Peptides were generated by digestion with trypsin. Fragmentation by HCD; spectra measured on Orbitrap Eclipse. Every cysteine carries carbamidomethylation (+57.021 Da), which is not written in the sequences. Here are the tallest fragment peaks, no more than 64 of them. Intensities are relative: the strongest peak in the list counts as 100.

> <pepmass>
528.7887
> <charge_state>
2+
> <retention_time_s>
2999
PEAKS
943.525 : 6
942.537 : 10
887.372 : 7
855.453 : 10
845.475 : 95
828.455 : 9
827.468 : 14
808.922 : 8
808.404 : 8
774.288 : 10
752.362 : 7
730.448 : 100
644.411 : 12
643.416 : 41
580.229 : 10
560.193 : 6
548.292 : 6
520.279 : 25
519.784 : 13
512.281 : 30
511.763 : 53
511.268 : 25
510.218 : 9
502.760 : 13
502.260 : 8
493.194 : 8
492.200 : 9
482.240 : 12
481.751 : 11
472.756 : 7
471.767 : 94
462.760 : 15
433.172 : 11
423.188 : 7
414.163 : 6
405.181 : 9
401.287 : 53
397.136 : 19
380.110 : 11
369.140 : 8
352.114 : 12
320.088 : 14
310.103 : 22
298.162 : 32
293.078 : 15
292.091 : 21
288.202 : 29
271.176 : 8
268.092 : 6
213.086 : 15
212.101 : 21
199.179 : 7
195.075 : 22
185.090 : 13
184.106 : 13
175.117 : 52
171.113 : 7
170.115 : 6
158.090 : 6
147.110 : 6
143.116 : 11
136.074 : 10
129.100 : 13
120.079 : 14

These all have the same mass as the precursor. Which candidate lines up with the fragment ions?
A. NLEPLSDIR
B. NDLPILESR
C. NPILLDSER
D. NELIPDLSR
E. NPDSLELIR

Answer: E, NPDSLELIR. Compare the matched b and y ions: 4 for A, 3 for B, 5 for C, 3 for D and 10 for E.

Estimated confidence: 99%
Matched peaks:
* 158.090 = y1-NH3
* 175.117 = y1
* 184.106 = a2
* 185.090 = int PD-CO
* 195.075 = b2-NH3
* 212.101 = b2
* 213.086 = int PD
* 271.176 = y2-NH3
* 288.202 = y2
* 310.103 = b3-NH3
* 397.136 = b4-NH3
* 401.287 = y3
* 414.163 = b4
* 462.760 = y8-H2O^2
* 471.767 = y8^2
* 510.218 = b5-NH3
* 519.784 = precursor-H2O^2
* 520.279 = precursor-NH3^2
* 643.416 = y5
* 730.448 = y6
* 827.468 = y7-H2O
* 828.455 = y7-NH3
* 845.475 = y7
* 942.537 = y8